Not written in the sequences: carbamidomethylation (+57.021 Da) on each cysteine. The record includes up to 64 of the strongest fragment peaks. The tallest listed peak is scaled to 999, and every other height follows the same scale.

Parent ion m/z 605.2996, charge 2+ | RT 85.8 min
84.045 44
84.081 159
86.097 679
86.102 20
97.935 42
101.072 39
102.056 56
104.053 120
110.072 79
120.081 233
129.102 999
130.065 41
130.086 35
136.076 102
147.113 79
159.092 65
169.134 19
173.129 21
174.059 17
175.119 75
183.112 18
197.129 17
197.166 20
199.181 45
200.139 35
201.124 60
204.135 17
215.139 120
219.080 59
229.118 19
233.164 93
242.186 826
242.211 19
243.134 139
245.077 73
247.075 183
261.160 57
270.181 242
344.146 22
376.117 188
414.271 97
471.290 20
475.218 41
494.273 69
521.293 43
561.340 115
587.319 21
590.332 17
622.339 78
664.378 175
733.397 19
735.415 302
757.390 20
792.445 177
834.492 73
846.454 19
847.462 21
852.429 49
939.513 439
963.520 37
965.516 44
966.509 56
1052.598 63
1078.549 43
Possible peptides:
1. MDEVAGITAFR, probability 99%
Modifications: none
Formula: C52H84N14O17S
Calculated monoisotopic mass: 1208.5860 Da
Bond coverage: 7 of 10
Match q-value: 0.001
Protein match: HotDog ACOT-type domain-containing protein (NEMVEDRAFT_v1g115538, A7SEP0)
Residues: 255-265
Taxon: Nematostella vectensis
Termini: one end was not made by the enzyme
Annotation: 175.119 is y1, 494.273 is y4, 664.378 is y6, 735.415 is y7, 963.520 is y9, 1078.549 is y10, 247.075 is b2, 376.117 is b3, 590.332 is y5-NH3, 219.080 is a2, 344.146 is internal DEV, 84.045 is immonium E-H2O, 86.097 is immonium L/I, 102.056 is immonium E, 104.053 is immonium M, 120.081 is immonium F

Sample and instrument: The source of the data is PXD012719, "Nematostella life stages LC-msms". Organism of origin: Nematostella vectensis. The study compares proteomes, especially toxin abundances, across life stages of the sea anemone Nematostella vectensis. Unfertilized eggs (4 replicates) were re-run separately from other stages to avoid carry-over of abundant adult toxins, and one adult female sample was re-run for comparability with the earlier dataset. Enzyme: trypsin. Note that the data were acquired on Q Exactive with HCD fragmentation.